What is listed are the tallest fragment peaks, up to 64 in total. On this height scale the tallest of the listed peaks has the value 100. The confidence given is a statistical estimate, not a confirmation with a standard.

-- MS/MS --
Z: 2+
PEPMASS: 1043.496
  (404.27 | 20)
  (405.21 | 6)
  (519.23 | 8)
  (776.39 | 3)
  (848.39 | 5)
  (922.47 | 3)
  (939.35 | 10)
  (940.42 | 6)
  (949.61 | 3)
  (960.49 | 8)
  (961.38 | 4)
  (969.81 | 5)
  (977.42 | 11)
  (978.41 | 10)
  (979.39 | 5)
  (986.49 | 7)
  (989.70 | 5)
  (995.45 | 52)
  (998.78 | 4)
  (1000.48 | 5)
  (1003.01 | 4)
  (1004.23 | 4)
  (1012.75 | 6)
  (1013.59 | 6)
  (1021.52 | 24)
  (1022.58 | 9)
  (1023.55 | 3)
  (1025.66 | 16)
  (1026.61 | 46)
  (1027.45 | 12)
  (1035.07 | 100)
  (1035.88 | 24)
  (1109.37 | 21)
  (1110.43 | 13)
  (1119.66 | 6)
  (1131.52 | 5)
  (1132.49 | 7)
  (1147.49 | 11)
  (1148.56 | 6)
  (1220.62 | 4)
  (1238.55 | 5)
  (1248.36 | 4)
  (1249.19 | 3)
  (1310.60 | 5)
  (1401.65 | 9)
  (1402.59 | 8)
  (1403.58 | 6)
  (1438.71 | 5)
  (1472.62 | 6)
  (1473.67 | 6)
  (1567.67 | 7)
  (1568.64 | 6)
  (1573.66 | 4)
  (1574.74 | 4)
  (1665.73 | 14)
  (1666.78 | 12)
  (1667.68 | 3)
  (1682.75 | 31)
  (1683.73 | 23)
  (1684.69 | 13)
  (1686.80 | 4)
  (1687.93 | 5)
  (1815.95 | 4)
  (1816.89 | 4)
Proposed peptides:
1. NRELTAYEAVYQEDQTR (firm)
Molecular formula: C88H136N26O33
Intensity explained: 48%
Cleavages seen: 13 of 16
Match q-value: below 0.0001
Species: Magallana gigas
Precursor neutral mass: 2084.977 Da
Fragment ions: b14 at 1682.75; y8-NH3 at 1021.52; b14 M+1 at 1683.73; y9 at 1109.37; y3 at 404.27; b14-NH3 at 1665.73; y9 M+1 at 1110.43; b14-NH3 M+1 at 1666.78; b8 at 977.42; b10 at 1147.49; y7 at 939.35; y11 at 1401.65; y8-NH3 M+1 at 1022.58; y11 M+1 at 1402.59; y4 at 519.23; b8-NH3 at 960.49; y16^2 at 986.49; b13 at 1567.67; y12 at 1472.62; b10 M+1 at 1148.56; b13 M+1 at 1568.64; y12 M+1 at 1473.67; y3 M+1 at 405.21; y7 M+1 at 940.42; b12 at 1438.71; y10 at 1238.55; b11 at 1310.60; b7 at 848.39; y14 M+1 at 1687.93; y10-H2O at 1220.62; b8-NH3 M+1 at 961.38; y14 at 1686.80; y15 M+1 at 1816.89; y13 M+1 at 1574.74; y15 at 1815.95; y13 at 1573.66; y6 at 776.39

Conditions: Source species: Magallana gigas. Recorded for this sample: material: gill mitochondria; extract: phosphoprotein-enriched mitochondrial proteins. The digestion used trypsin. MS2 resolution: low (0.5 m/z tolerance).